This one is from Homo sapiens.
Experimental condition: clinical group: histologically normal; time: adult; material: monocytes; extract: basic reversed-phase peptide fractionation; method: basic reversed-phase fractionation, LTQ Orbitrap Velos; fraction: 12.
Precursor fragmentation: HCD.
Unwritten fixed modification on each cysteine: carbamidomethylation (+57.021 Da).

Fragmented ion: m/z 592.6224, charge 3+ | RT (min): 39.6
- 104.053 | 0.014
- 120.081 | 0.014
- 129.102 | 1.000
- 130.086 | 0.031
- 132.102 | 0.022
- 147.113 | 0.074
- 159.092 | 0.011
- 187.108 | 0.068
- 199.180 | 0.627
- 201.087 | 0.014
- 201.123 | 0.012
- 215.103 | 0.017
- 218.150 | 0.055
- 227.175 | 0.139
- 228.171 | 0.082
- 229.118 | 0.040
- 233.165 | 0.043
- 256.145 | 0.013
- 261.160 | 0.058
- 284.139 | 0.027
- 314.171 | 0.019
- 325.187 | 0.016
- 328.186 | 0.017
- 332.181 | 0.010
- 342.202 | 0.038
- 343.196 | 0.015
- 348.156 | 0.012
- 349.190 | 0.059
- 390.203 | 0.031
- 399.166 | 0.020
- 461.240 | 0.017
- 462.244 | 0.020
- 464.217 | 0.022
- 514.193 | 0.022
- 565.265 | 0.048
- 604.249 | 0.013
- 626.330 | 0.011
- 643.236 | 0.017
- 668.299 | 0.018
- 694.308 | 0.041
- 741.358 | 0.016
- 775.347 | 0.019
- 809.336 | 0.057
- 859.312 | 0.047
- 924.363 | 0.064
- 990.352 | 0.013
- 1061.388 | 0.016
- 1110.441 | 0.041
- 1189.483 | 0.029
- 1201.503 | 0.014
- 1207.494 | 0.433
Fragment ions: immonium M = 104.05 | y1-H2O = 129.10 | y1-NH3 = 130.09 | y1 = 147.11 | immonium W = 159.09 | internal DV-CO = 187.11 | a2 = 199.18 | y2-NH3 = 201.12 | internal DV = 215.10 | y2 = 218.15 | b2 = 227.18 | internal VK = 228.17 | internal LD = 229.12 | internal PW-CO = 256.15 | internal PW = 284.14 | internal LDV = 328.19 | b3 = 342.20 | internal DVK = 343.20 | y3 = 349.19 | internal PWD = 399.17 | y4 = 464.22 | internal PWDD = 514.19 | y5 = 565.27 | y10++ = 604.25 | internal PWDDE = 643.24 | y11++ = 668.30 | y6 = 694.31 | y13++ = 775.35 | y7 = 809.34 | y8 = 924.36 | y9 = 1110.44 | y10-H2O = 1189.48 | y10 = 1207.49
Putative peptide: LLDVKPWDDETDMAK
Certainty: almost certain, 99%
Alternatives: none
Share of listed intensity explained: 89% | Protein's organism: Homo sapiens | Neutral mass: 1774.845 Da | Residues whose order the peaks leave open: none